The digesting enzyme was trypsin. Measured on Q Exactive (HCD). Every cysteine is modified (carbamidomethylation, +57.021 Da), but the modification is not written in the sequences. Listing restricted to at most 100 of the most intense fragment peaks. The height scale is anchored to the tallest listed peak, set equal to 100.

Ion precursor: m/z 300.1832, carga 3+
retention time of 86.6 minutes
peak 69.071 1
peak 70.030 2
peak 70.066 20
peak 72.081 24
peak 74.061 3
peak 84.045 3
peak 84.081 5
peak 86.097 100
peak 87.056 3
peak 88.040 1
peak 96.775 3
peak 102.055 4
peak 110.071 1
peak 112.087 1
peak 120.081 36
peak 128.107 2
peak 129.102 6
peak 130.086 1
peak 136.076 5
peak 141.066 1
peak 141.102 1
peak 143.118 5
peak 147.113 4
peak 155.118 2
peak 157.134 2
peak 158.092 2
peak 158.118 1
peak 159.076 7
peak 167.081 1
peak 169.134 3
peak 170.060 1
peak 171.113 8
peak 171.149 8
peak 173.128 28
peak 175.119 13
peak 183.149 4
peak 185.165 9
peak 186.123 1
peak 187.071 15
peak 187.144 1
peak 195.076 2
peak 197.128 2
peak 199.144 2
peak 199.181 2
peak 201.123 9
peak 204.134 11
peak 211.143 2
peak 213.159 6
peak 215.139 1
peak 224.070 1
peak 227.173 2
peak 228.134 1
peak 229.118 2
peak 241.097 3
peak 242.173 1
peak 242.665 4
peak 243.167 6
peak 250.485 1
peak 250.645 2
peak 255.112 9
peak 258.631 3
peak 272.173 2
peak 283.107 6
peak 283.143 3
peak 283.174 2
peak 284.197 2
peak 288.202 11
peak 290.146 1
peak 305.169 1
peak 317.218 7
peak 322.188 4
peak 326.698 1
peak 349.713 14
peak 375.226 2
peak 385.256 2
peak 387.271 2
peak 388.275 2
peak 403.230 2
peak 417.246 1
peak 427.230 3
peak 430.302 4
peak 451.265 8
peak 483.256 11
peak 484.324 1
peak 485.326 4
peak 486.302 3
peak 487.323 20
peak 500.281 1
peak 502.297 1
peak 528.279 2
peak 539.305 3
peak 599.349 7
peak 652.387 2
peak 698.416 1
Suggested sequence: unidentified
Observed mass: 897.528 Da